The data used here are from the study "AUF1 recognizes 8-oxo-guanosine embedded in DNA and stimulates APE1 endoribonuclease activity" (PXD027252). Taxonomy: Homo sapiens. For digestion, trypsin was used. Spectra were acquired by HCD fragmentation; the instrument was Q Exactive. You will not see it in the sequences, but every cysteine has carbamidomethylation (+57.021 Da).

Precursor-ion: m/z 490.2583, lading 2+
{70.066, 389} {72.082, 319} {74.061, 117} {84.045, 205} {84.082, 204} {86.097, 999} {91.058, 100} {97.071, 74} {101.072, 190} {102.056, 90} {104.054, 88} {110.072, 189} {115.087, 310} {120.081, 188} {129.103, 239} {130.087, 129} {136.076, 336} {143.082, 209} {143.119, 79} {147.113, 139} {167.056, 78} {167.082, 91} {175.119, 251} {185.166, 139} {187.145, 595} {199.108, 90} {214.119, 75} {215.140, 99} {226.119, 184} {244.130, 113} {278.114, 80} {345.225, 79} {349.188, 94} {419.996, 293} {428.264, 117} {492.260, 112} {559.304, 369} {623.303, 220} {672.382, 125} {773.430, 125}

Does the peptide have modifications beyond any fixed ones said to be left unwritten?
Yes, this peptide has oxidation on M6.

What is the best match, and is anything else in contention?
AATLMM[Oxidation]LGR, 95%

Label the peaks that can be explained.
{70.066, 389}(none) {72.082, 319}(none) {74.061, 117}(imm. T) {84.045, 205}(none) {84.082, 204}(none) {86.097, 999}(imm. L/I) {91.058, 100}(none) {97.071, 74}(none) {101.072, 190}(none) {102.056, 90}(none) {104.054, 88}(imm. M) {110.072, 189}(none) {115.087, 310}(a(2)) {120.081, 188}(none) {129.103, 239}(none) {130.087, 129}(none) {136.076, 336}(none) {143.082, 209}(b(2)) {143.119, 79}(none) {147.113, 139}(none) {167.056, 78}(none) {167.082, 91}(none) {175.119, 251}(y(1)) {185.166, 139}(none) {187.145, 595}(none) {199.108, 90}(none) {214.119, 75}(none) {215.140, 99}(none) {226.119, 184}(b(3)-H2O) {244.130, 113}(b(3)) {278.114, 80}(none) {345.225, 79}(y(3)) {349.188, 94}(none) {419.996, 293}(none) {428.264, 117}(y(4)-CH4SO) {492.260, 112}(y(4)) {559.304, 369}(y(5)-CH4SO) {623.303, 220}(y(5)) {672.382, 125}(y(6)-CH4SO) {773.430, 125}(y(7)-CH4SO)

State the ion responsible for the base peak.
At m/z 86.097: imm. L/I, corresponding to the immonium ion of leucine or isoleucine.

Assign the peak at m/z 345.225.
mz=345.225; ion=y(3); description=the last 3 residues (LGR), charge 1+

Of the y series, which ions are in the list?
y1, y3, y4 and y5.

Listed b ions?
b2 and b3.